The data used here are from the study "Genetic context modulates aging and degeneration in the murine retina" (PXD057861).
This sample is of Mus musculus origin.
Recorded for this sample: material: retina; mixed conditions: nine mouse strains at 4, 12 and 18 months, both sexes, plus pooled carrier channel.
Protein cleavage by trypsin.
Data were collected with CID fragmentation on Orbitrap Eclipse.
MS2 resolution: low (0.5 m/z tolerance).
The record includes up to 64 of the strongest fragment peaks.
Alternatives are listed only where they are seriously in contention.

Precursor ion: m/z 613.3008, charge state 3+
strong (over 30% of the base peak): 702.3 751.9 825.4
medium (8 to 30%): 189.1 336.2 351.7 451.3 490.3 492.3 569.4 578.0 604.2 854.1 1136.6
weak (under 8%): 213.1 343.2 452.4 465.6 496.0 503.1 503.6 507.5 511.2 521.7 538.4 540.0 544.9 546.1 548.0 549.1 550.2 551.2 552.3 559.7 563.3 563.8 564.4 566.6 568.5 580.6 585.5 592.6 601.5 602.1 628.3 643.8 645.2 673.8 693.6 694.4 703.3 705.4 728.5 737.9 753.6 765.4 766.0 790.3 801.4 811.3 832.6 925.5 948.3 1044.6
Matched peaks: b11++ 751.9, b4 or b10++ 702.3, b12++ 825.4, y3 336.2, b13++ 854.1, b4++ 351.7, b2 490.3, y10 1136.6, y2 189.1, y5 492.3, b9++ 673.8, y7 765.4, y8 925.5
Suggested sequence: [TMTpro]-ANPDPNC[Carbamidomethyl]C[Carbamidomethyl]LGVFGL (prob. 0.99)
Formula: C73[13C]7H125N19[15N]2O24S2 | Theoretical neutral mass: 1836.8823 Da | Precursor error: -1.0 ppm | Bonds covered: 8 of 13 | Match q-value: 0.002 | Protein: Transformer-2 protein homolog beta (Tra2b, P62996) | Cleavage: one end was not made by the enzyme | Order not fixed by the main ion series: A1-N2, P3-D4, P5-N6, C8-L9, G10-V11